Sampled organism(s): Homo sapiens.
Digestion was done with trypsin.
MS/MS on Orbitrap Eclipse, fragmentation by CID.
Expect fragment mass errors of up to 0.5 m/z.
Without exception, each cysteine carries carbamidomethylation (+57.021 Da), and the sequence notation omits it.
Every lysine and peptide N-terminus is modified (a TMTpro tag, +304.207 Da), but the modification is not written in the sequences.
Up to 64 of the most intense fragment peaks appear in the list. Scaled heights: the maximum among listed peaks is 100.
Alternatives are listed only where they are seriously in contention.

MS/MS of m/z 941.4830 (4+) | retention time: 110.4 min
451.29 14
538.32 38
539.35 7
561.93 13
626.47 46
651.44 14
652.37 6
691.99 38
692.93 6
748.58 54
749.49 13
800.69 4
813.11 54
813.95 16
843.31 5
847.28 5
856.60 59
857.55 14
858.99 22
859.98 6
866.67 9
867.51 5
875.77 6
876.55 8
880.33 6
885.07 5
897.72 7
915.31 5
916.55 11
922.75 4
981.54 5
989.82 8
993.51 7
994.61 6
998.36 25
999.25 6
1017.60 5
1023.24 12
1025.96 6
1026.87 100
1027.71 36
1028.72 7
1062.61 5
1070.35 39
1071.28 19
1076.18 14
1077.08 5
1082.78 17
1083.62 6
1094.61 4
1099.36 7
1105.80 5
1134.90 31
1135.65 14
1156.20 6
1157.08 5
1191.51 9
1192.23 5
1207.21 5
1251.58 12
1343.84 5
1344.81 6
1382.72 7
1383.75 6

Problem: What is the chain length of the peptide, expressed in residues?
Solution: Number of residues: 29.

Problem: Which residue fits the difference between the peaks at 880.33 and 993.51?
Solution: It works out to 113.18, which fits leucine or isoleucine (L/I) (residue mass 113.08).

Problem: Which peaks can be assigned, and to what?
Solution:
y1+ 451.29
y2+ 538.32
y2+ isotope 539.35
b7++ 561.93
b8++ 626.47
y3+ 651.44
y3+ isotope 652.37
b9++ 691.99
b10++ 748.58
b11++ 813.11
b12++ 856.60
y5+ 866.67
y5+ isotope 867.51
b5+ 880.33
y6+ 981.54
b6+ 993.51
y16++ 998.36
b16++ 1025.96
y17++ 1026.87
y18++ 1070.35
b17++ 1082.78
y7+ 1094.61
y19++ 1134.90
b18++ 1156.20
y20++ 1191.51
b8+ 1251.58

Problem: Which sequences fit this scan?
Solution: TTDEELEEMLESGNPAIFTSGIIDSQISK, 99%

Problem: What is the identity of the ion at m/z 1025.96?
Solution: m/z 1025.96 is due to b16++, that is, the first 16 residues (TTDEELEEMLESGNPA), charge 2+.

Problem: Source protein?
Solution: Syntaxin-3 (STX3, Q13277), residues 160 to 188.